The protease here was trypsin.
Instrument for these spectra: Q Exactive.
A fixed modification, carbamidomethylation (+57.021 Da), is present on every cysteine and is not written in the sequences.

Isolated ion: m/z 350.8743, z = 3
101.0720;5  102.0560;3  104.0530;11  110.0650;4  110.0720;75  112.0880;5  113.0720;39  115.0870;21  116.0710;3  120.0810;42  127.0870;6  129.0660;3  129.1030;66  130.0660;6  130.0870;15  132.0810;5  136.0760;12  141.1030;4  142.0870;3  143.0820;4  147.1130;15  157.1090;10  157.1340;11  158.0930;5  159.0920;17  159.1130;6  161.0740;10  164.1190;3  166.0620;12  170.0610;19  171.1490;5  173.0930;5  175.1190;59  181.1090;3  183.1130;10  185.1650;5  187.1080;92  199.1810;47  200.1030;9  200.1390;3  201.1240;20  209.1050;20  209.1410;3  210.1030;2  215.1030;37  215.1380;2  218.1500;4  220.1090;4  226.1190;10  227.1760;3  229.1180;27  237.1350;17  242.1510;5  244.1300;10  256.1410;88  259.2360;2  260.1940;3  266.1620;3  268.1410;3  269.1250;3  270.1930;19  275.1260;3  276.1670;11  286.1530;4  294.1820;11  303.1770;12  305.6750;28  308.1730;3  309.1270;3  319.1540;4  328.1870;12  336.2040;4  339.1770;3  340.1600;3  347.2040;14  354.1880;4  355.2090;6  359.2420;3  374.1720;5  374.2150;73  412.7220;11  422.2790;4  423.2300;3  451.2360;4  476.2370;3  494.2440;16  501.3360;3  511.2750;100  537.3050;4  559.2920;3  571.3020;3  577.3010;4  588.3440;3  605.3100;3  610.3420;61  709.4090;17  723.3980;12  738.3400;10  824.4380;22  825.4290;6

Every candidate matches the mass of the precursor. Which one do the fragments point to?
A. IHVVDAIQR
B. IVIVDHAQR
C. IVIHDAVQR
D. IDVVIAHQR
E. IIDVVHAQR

E, namely IIDVVHAQR.

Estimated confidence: 99%
Peak labels:
  511.28 y4
  187.11 internal DV-CO
  256.14 y4²⁺
  110.07 imm(H)
  374.22 y3
  610.34 y5
  175.12 y1
  199.18 a2
  215.10 internal DV
  305.68 y5²⁺
  229.12 internal ID
  824.44 y7
  201.12 internal ID-CO
  209.11 internal HA
  237.14 internal VH
  709.41 y6
  494.24 y4-NH3
  328.19 internal IDV
  303.18 y2
  412.72 y7²⁺
  157.11 y1-H2O
  200.10 internal AQ
  355.21 y6²⁺
  158.09 y1-NH3
  101.07 imm(Q)
  112.09 imm(R-NH3)
  336.20 internal VVH
  286.15 y2-NH3
  308.17 internal VHA
  227.18 b2
  181.11 internal HA-CO
  209.14 internal VH-CO